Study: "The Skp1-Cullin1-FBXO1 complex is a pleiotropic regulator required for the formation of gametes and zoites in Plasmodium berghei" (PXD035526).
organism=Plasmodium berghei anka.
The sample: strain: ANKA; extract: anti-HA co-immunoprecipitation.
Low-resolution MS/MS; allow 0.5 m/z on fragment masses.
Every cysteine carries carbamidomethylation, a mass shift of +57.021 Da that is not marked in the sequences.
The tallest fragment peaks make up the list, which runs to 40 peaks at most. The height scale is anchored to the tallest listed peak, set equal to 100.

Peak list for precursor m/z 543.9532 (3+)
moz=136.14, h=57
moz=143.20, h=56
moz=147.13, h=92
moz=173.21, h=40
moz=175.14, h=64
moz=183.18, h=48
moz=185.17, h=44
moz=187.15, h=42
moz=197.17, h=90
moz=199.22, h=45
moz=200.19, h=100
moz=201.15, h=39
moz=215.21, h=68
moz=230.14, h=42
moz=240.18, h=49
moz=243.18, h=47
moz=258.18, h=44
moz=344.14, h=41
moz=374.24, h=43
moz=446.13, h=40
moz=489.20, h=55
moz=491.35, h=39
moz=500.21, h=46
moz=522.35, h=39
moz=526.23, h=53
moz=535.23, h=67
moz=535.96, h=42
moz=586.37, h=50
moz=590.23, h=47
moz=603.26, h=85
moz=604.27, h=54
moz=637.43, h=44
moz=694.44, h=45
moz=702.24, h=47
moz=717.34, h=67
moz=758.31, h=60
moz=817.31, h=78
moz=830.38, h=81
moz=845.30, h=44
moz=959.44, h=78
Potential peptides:
* NLNKTEIDVNN(deam)NIK | fairly high, 85%
* NLNKTEIDVNNN(deam)IK | very low, 5%
Calculated monoisotopic mass: 1628.8370 Da; Neutral mass: 1628.838 Da
Peak annotations (best match):
moz=136.14, h=57, ann=?
moz=143.20, h=56, ann=?
moz=147.13, h=92, ann=y1+
moz=173.21, h=40, ann=?
moz=175.14, h=64, ann=?
moz=183.18, h=48, ann=?
moz=185.17, h=44, ann=?
moz=187.15, h=42, ann=?
moz=197.17, h=90, ann=?
moz=199.22, h=45, ann=?
moz=200.19, h=100, ann=a2+
moz=201.15, h=39, ann=?
moz=215.21, h=68, ann=?
moz=230.14, h=42, ann=?
moz=240.18, h=49, ann=?
moz=243.18, h=47, ann=?
moz=258.18, h=44, ann=?
moz=344.14, h=41, ann=?
moz=374.24, h=43, ann=y3+
moz=446.13, h=40, ann=?
moz=489.20, h=55, ann=y4+
moz=491.35, h=39, ann=?
moz=500.21, h=46, ann=?
moz=522.35, h=39, ann=?
moz=526.23, h=53, ann=?
moz=535.23, h=67, ann=?
moz=535.96, h=42, ann=?
moz=586.37, h=50, ann=?
moz=590.23, h=47, ann=?
moz=603.26, h=85, ann=y5+
moz=604.27, h=54, ann=?
moz=637.43, h=44, ann=?
moz=694.44, h=45, ann=?
moz=702.24, h=47, ann=y6+
moz=717.34, h=67, ann=?
moz=758.31, h=60, ann=y13++
moz=817.31, h=78, ann=y7+
moz=830.38, h=81, ann=?
moz=845.30, h=44, ann=?
moz=959.44, h=78, ann=?